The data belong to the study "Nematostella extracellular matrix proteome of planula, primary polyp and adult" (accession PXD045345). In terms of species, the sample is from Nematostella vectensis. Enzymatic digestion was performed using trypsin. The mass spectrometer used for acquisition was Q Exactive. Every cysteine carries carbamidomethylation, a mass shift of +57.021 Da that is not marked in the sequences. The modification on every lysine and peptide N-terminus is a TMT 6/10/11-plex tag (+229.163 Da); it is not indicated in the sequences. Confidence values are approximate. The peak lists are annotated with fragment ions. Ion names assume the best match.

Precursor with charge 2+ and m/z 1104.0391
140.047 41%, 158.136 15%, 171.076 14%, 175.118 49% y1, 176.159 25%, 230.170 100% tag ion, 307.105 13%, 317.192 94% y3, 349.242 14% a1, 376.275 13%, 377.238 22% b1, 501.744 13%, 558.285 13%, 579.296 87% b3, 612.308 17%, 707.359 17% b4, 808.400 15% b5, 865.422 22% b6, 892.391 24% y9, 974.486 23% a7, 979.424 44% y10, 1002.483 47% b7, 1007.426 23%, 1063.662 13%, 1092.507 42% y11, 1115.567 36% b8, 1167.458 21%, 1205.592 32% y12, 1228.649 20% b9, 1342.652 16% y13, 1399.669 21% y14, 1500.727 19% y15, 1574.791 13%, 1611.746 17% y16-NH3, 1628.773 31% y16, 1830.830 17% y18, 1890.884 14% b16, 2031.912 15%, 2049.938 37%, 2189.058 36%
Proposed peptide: FSDQTGHLISGQSGMDAAR (0.99)
PTMs: only the fixed ones; Chemical formula: C89[13C]4H148N27[15N]O32S; Matched intensity: 72%; Bond coverage: 11 of 18; Protein match: VWFC domain-containing protein (NEMVEDRAFT_v1g244261, A7SC95); Organism: Nematostella vectensis; Observed mass: 2206.064 Da; Residues the ladder does not order: S2-D3, G11-D16